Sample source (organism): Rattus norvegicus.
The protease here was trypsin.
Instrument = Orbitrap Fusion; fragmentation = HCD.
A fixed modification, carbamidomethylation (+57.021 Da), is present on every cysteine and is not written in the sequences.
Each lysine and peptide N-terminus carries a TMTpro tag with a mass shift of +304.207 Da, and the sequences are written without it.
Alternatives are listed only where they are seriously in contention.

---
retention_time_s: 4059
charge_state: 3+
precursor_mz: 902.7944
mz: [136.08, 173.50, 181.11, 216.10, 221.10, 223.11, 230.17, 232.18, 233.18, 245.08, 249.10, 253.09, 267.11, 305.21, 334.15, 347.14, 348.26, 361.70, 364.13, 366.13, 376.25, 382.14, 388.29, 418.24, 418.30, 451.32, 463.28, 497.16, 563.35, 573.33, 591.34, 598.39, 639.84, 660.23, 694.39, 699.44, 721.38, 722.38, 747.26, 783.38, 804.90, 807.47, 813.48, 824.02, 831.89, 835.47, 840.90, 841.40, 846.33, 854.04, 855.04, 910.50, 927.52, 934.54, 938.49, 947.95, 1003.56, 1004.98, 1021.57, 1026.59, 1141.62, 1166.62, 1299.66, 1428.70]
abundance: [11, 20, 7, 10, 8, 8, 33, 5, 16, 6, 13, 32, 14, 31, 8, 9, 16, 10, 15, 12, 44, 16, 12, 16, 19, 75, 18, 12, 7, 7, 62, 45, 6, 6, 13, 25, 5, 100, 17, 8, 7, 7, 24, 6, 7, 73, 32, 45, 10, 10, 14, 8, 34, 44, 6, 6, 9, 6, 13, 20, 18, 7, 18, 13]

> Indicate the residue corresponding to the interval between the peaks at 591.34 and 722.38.
A residue mass of 131.04, that of methionine (M), matches the observed gap of 131.04.

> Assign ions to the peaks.
451.32: y1
598.39: y2
699.44: y3
813.48: y4
927.52: y5
1026.59: y6
1141.62: y7
639.84: y8++
376.25: b1
463.28: b2
591.34: b3
722.38: b4
835.47: b5
934.54: b6
1021.57: b7
1299.66: b9
1428.70: b10
783.38: b11++
840.90: b12++
910.50: y5-NH3
573.33: b3-H2O
1003.56: b7-H2O
1166.62: b8-H2O
831.89: b12-H2O++
348.26: a1
563.35: a3
694.39: a4
807.47: a5
216.10: SQ internal
245.08: DE internal
249.10: EH-H2O internal
253.09: HD internal
267.11: EH internal
347.14: SQM internal
364.13: DEH-H2O internal
366.13: SYD internal
382.14: DEH internal
497.16: DEHD internal
136.08: immonium Y
305.21: cleaved tag
841.40: b12++ isotope

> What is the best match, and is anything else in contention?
{"ASQMIVSYDEHDVNNTFK": "99%"}

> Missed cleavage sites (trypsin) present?
There are none.

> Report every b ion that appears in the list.
b1, b2, b3, b4, b5, b6, b7, b9, b10, b11 and b12.

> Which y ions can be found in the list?
y1, y2, y3, y4, y5, y6, y7 and y8.